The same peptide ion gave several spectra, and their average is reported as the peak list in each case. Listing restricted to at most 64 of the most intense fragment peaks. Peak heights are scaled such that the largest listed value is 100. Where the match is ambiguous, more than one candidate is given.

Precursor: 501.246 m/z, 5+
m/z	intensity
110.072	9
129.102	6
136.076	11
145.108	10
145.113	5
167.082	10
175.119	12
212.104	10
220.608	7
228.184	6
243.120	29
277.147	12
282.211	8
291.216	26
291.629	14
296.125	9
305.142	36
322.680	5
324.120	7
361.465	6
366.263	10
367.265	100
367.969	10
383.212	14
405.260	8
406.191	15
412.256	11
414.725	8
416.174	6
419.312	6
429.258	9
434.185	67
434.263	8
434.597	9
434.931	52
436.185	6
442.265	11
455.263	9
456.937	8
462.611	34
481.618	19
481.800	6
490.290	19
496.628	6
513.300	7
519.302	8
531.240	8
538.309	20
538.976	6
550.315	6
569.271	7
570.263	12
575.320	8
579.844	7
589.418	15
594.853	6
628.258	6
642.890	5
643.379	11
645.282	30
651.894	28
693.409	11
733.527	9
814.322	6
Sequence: [iTRAQ4plex]-C[Carbamidomethyl]EPNEGSTT[Phospho]PSRNDGIK[iTRAQ4plex]K[iTRAQ4plex] (confidence 0.70) or [iTRAQ4plex]-C[Carbamidomethyl]EPNEGSTTPS[Phospho]RNDGIK[iTRAQ4plex]K[iTRAQ4plex] (confidence 0.10) or [iTRAQ4plex]-C[Carbamidomethyl]EPNEGS[Phospho]TTPSRNDGIK[iTRAQ4plex]K[iTRAQ4plex] (confidence 0.10)
Marked peaks (best match):
110.072	9	none
129.102	6	none
136.076	11	none
145.108	10	intact tag
145.113	5	none
167.082	10	none
175.119	12	none
212.104	10	internal PN
220.608	7	none
228.184	6	none
243.120	29	none
277.147	12	a1
282.211	8	y2^2
291.216	26	y1
291.629	14	none
296.125	9	none
305.142	36	b1
322.680	5	none
324.120	7	none
361.465	6	none
366.263	10	none
367.265	100	y4^2
367.969	10	none
383.212	14	none
405.260	8	none
406.191	15	a2
412.256	11	none
414.725	8	none
416.174	6	b2-H2O
419.312	6	none
429.258	9	none
434.185	67	b2
434.263	8	none
434.597	9	none
434.931	52	y9^3
436.185	6	none
442.265	11	none
455.263	9	none
456.937	8	none
462.611	34	none
481.618	19	none
481.800	6	y6^2
490.290	19	none
496.628	6	none
513.300	7	none
519.302	8	none
531.240	8	b3
538.309	20	none
538.976	6	none
550.315	6	none
569.271	7	none
570.263	12	internal PSRND
575.320	8	none
579.844	7	none
589.418	15	none
594.853	6	y8-NH3^2
628.258	6	b4-NH3
642.890	5	y9-H2O^2
643.379	11	y9-NH3^2
645.282	30	b4
651.894	28	y9^2
693.409	11	y10-H3PO4^2
733.527	9	y4
814.322	6	b6-NH3

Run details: Source organism: Plasmodium falciparum. These are HCD spectra.